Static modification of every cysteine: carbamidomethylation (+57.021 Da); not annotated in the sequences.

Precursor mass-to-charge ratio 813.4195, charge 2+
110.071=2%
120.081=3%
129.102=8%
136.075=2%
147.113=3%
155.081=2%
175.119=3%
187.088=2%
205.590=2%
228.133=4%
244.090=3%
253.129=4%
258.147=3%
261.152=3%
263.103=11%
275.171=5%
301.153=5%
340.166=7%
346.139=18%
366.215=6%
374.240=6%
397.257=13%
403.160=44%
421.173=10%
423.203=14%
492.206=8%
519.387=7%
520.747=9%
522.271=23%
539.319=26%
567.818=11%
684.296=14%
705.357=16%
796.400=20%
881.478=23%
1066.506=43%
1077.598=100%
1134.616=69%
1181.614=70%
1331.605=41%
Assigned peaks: immonium H 110.071, y1-H2O 129.102, immonium Y 136.075, y1 147.113, internal GP 155.081, internal NL 228.133, b2 263.103, internal ATGA 301.153, b3-H2O 346.139, y3 397.257, b4-H2O 403.160, b4 421.173, b5 492.206, y11²⁺ 567.818, y8 881.478, y10 1077.598, y11 1134.616
Best match: [Formyl]-YATGAGPVDNLAAHLK
Match confidence: 0.40
Other contenders: other 0.60
Observed mass: 1624.824 Da

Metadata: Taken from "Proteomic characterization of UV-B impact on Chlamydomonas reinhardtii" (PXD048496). This sample is of Chlamydomonas reinhardtii origin. The digestion used trypsin. These spectra were measured on Q Exactive HF.